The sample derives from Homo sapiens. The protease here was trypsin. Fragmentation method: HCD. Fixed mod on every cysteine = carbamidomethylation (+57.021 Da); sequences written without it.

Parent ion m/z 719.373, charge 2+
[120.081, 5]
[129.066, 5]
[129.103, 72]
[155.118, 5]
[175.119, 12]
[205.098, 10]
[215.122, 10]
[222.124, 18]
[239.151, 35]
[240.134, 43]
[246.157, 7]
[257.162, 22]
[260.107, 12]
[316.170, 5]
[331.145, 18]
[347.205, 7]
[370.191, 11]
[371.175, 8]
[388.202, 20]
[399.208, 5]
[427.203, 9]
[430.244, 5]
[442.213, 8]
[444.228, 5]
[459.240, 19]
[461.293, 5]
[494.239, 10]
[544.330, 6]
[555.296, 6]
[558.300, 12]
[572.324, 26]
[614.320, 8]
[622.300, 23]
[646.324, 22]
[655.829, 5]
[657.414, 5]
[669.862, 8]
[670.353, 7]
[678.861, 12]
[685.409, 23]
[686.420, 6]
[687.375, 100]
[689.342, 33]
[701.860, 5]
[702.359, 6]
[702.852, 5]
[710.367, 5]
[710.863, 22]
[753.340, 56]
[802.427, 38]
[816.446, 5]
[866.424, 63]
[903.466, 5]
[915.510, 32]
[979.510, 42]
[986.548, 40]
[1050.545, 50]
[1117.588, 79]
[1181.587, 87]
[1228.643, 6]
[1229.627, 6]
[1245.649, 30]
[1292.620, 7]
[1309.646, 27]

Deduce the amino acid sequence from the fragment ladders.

The uncharged mass of the precursor at m/z 719.373 (2+) is 1436.731 Da.

Reading from the C-terminal end, the y series starts at water plus a proton (19.018):
y1 175.119: +156.101 = R
y2 246.157: +71.038 = A
y3 347.205: +101.048 = T
y4 494.239: +147.034 = M(+15.99)
y5 622.300: +128.061 = Q
y6 753.340: +131.040 = M
y7 866.424: +113.084 = L/I
y8 979.510: +113.086 = L/I
y9 1050.545: +71.035 = A
y10 1181.587: +131.042 = M
y11 1309.646: +128.059 = Q
What is left from the last y ion to MH+: 128.09 = K

The b series is read from the N-terminus and starts from a proton (1.007):
b2 257.162: +256.155 = a gap that fits K + Q (order open)
b3 388.202: +131.040 = M
b4 459.240: +71.038 = A
b5 572.324: +113.084 = L/I
b6 685.409: +113.085 = L/I
b7 816.446: +131.037 = M

The peptide that matches is KQMALLMQM[+15.9949]TAR, with a calculated mass of 1436.730 Da. Telling L from I takes more than these masses.

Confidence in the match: almost certain
Assignments: 175.119 is y1, 239.151 is b2-18, 240.134 is b2-17, 246.157 is y2, 257.162 is b2, 260.107 is internal QM, 316.170 is internal MAL, 331.145 is internal QMA, 347.205 is y3, 370.191 is b3-18, 371.175 is b3-17, 388.202 is b3, 430.244 is y4-64, 442.213 is b4-17, 444.228 is internal QMAL, 459.240 is b4, 494.239 is y4, 544.330 is a5, 555.296 is b5-17, 558.300 is y5-64, 572.324 is b5, 622.300 is y5, 646.324 is y11-18(2+), 657.414 is a6, 685.409 is b6, 687.375 is precursor-64(2+), 689.342 is y6-64, 710.367 is precursor-18(2+), 710.863 is precursor-17(2+), 753.340 is y6, 802.427 is y7-64, 816.446 is b7, 866.424 is y7, 915.510 is y8-64, 979.510 is y8, 986.548 is y9-64, 1050.545 is y9, 1117.588 is y10-64, 1181.587 is y10, 1245.649 is y11-64, 1292.620 is y11-17, 1309.646 is y11